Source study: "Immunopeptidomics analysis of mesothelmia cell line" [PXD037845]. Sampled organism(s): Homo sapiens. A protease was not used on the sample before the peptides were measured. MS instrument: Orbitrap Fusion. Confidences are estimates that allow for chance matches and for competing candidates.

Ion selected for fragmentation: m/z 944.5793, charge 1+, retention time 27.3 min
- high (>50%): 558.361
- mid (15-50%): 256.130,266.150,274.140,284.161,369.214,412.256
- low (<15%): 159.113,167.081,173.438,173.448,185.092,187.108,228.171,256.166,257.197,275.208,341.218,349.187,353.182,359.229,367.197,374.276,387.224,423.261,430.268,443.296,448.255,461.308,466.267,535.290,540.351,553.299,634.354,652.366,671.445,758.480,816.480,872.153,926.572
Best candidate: SVSLPSVKK, 99%
Chemical formula: C42H77N11O13
Calculated mass: 943.5702 Da
Error: +1.9 ppm
Share of listed intensity explained: 79%
Organism: Homo sapiens
Precursor neutral mass: 943.572 Da
Order taken from the database: S1-V2
Peak labels:
mz,ion
159.113,a2
167.081,internal PS-H2O
185.092,internal PS
187.108,b2
228.171,internal VK
257.197,y2-H2O
266.150,internal PSV-H2O
274.140,b3
275.208,y2
284.161,internal PSV
359.229,a4
369.214,b4-H2O
374.276,y3
387.224,b4
412.256,internal PSVK
443.296,y4-H2O
461.308,y4
466.267,b5-H2O
540.351,y5-H2O
553.299,b6-H2O
558.361,y5
652.366,b7-H2O
671.445,y6
758.480,y7
926.572,prec-H2O